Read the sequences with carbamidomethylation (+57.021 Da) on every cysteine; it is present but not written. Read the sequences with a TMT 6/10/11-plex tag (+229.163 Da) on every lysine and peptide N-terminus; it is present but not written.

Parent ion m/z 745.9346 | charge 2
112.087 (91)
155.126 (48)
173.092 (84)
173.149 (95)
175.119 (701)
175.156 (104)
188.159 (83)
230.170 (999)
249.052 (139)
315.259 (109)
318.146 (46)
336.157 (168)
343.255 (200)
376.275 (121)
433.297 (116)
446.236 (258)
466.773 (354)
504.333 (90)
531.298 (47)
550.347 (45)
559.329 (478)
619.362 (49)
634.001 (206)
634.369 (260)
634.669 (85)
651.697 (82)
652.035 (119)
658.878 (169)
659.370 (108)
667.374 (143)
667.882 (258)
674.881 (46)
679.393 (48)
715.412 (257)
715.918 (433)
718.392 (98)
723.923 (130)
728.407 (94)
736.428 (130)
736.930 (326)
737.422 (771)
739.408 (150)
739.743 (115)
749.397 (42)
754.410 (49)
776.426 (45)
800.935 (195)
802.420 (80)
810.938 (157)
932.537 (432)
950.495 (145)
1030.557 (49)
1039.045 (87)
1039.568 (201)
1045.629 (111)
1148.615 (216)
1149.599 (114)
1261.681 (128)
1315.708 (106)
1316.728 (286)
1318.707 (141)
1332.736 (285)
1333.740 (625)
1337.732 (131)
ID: ITDKEAAER [medium, 80%]
Fragment assignments:
m/z 230.170: intact tag
m/z 737.422: precursor-NH3++
m/z 175.119: y1
m/z 559.329: b3
m/z 932.537: y6
m/z 466.773: y6++
m/z 736.930: precursor-H2O++
m/z 446.236: y4
m/z 1148.615: y8
m/z 343.255: b1
m/z 658.878: b8++
m/z 1045.629: b5
m/z 315.259: a1
m/z 112.087: imm(R-NH3)

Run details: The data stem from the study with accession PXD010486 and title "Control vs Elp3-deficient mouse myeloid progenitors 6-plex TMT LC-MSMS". The origin of the sample is Mus musculus. Sample conditions: material: bone marrow myeloid progenitor cells (Lineage- Sca1- Kit+); genotypes mixed: control (Elp3 floxed) and Elp3-deficient (Elp3 floxed vav-iCre), 3 each. Proteolytic enzyme: trypsin. MS/MS acquired on Q Exactive.